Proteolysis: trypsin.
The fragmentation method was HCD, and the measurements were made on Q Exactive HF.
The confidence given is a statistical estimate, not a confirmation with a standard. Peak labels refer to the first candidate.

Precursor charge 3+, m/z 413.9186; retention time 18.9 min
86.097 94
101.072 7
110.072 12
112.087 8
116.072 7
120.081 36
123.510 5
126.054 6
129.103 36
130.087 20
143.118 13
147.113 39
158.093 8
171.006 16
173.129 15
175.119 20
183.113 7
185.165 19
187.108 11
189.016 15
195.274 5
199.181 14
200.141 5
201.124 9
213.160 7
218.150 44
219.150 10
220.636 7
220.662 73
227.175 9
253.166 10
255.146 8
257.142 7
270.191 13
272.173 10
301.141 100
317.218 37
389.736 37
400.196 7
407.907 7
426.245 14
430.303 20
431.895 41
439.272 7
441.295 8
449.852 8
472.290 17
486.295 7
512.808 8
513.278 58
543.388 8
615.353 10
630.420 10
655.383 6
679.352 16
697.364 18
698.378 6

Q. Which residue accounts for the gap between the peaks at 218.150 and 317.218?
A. Spacing 99.068 -> valine (V), residue mass 99.068.

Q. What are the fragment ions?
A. 86.097 imm. L/I, 101.072 imm. Q, 112.087 imm. R-NH3, 129.103 y1-H2O, 130.087 y1-NH3, 147.113 y1, 200.141 y2-H2O, 201.124 y2-NH3, 218.150 y2, 253.166 b2-NH3, 257.142 b4^2, 270.191 b2, 317.218 y3, 400.196 int. RQD, 430.303 y4, 513.278 b4, 543.388 y5, 630.420 y6, 679.352 b6-H2O, 697.364 b6

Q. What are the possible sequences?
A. LRQDPSLIVAK
Confidence: 0.99
Other candidates: none

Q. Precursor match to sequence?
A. Referenced to the computed m/z of 413.9188, the error is -0.6 ppm.

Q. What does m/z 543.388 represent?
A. The ion y5 gives the peak at m/z 543.388; it corresponds to the last 5 residues (LIVAK), charge 1+.

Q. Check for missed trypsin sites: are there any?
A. 1 left uncut: after R2.